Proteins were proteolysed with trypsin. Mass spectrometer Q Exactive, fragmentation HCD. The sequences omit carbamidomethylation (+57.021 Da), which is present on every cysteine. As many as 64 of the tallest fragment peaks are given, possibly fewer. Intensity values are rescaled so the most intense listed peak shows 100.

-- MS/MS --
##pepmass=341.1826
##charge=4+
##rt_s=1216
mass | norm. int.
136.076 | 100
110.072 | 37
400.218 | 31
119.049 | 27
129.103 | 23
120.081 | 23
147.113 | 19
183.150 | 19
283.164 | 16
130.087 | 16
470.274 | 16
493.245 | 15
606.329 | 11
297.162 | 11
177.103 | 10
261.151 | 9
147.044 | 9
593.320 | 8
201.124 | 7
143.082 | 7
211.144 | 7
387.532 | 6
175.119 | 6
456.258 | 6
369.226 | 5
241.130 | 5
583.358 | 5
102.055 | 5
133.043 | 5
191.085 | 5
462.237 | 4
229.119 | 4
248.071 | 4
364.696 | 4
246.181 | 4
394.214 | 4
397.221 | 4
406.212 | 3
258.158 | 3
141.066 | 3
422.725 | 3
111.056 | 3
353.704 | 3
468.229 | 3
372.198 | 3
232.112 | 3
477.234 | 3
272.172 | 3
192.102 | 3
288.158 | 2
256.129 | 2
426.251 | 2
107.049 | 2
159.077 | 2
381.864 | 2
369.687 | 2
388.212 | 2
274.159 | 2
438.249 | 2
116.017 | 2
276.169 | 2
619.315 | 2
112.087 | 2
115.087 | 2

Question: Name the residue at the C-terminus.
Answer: Residue: lysine (K).

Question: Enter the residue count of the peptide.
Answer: Peptide length = 11 residues.

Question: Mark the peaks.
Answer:
147.113: y1 +K
246.181: y2 +V
406.212: y3 +C
493.245: y4 +S
606.329: y5 +L
372.198: y6^2 +H
422.725: y7^2 +T
400.218: y10^3 +TRP
619.315: b5
129.103: y1-H2O
130.087: y1-NH3
369.687: b6-H2O^2
201.124: internal LS
248.071: internal SC
258.158: internal TR
456.258: internal TRPT
110.072: imm H
112.087: imm R-NH3
133.043: imm C(cam)
136.076: imm Y

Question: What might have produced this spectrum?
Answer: YTRPTHLSCVK
How sure: 99%
Not ruled out: n/a

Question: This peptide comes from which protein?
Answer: Microtubule-associated protein 2 (Map2, P20357), residues 1498 to 1508.

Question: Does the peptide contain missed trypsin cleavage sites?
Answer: Missed cleavages: none.

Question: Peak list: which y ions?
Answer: y1, y2, y3, y4, y5, y6, y7 and y10.

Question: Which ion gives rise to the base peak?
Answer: The identity of the m/z 136.076 peak is imm Y: the immonium ion of tyrosine.